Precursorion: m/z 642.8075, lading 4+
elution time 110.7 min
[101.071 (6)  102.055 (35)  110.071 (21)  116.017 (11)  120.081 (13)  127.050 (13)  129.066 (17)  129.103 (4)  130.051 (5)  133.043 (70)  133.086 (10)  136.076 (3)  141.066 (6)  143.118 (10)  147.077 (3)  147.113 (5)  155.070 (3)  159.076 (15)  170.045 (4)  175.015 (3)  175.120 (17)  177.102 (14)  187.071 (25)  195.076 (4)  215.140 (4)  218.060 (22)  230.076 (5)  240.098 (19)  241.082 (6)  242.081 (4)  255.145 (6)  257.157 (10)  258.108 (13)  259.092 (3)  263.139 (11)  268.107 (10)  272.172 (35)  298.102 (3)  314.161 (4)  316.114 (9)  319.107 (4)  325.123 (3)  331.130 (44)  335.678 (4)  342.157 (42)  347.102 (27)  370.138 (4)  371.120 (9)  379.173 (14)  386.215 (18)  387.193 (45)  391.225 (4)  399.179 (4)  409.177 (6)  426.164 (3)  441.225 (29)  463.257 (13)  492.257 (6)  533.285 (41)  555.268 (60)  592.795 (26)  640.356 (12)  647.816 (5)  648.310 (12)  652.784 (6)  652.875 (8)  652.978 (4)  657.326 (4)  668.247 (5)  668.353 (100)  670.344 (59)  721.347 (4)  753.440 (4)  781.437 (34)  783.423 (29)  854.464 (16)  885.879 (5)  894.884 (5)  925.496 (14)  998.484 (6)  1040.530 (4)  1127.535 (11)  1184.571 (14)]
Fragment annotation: 175.120: y(1) | 272.172: y(2) | 386.215: y(3) | 533.285: y(4) | 670.344: y(5) | 335.678: y(5)²⁺ | 783.423: y(6) | 854.464: y(7) | 925.496: y(8) | 463.257: y(8)²⁺ | 1040.530: y(9) | 1184.571: y(11) | 592.795: y(11)²⁺ | 721.347: y(13)²⁺ | 342.157: b(2) | 441.225: b(3) | 555.268: b(4) | 668.353: b(5) | 781.437: b(6) | 391.225: b(6)²⁺ | 998.484: b(8) | 1127.535: b(9) | 255.145: y(2)-NH3 | 647.816: y(12)-H2O²⁺ | 648.310: y(12)-NH3²⁺ | 885.879: y(16)-NH3²⁺ | 177.102: a(1) | 314.161: a(2) | 640.356: a(5) | 753.440: a(6) | 159.076: int GE-CO | 187.071: int GE | 218.060: int C[+57.0215]G | 240.098: int EQ-H2O | 241.082: int EE-H2O | 258.108: int EQ | 259.092: int EE | 298.102: int GEE-H2O | 316.114: int GEE | 347.102: int C[+57.0215]GE | 399.179: int HFN | 101.071: Q immonium | 102.055: E immonium | 110.071: H immonium | 120.081: F immonium | 133.043: C(cam) immonium
Proposed sequence: [+57.0215]-FHVNLLC[+57.0215]GEEQGSDAALHFNPR (0.70); else FH[+57.0215]VNLLC[+57.0215]GEEQGSDAALHFNPR (0.05); else other (0.25)
Precursor neutral mass: 2567.201 Da

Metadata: Source species: Homo sapiens. Recorded for this sample: material: skin stratum corneum (tape strip); clinical group: actinic keratosis lesion. Enzyme: trypsin. Measured on Q Exactive (HCD).